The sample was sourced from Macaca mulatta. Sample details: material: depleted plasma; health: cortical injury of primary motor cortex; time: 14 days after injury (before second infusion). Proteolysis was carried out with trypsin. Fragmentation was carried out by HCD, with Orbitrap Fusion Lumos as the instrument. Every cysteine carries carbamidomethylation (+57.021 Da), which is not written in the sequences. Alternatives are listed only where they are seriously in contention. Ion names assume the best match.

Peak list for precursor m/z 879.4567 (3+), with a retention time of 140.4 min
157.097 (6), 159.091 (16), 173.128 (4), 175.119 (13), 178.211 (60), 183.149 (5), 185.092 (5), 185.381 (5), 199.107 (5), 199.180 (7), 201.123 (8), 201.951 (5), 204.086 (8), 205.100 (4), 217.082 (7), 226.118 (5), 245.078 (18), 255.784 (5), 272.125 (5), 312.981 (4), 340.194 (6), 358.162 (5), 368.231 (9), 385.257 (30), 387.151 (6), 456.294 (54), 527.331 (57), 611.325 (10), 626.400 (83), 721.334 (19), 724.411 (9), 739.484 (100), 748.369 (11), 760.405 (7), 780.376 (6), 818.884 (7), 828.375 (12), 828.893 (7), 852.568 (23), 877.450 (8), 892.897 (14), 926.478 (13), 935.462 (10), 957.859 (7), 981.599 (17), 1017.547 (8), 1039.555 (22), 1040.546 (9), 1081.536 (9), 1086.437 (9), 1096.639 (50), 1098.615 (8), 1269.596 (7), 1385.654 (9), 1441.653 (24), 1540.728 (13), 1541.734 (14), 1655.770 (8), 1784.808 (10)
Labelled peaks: {"175.119": "y1", "385.257": "y3", "456.294": "y4", "527.331": "y5", "626.400": "y6", "739.484": "y7", "852.568": "y8", "981.599": "y9", "1096.639": "y10", "205.100": "b2", "611.325": "b6", "724.411": "b7", "926.478": "b9", "1039.555": "b10", "1269.596": "b12", "1441.653": "b14", "721.334": "b14(2+)", "1540.728": "b15", "1655.770": "b16", "828.375": "b16(2+)", "1784.808": "b17", "892.897": "b17(2+)", "368.231": "y3-NH3", "157.097": "int GV", "173.128": "int LS-CO", "201.123": "int LS", "217.082": "int DE-CO", "245.078": "int DE", "272.125": "int DGV", "358.162": "int DEI", "387.151": "int DDGV", "1541.734": "b15 M+1"}
Peptide call: FGGVLHLSDLDDDGVDEIIVAAPLR
How sure: 99%
Formula: C117H186N30O39
Calculated monoisotopic mass: 2635.3493 Da
Precursor error: -0.4 ppm
Share of listed intensity explained: 73%
Bonds covered: 16 of 24
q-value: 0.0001
Residues the ladder does not order: F1-G2, G3-H6, S8-D9, D13-G14, P23-L24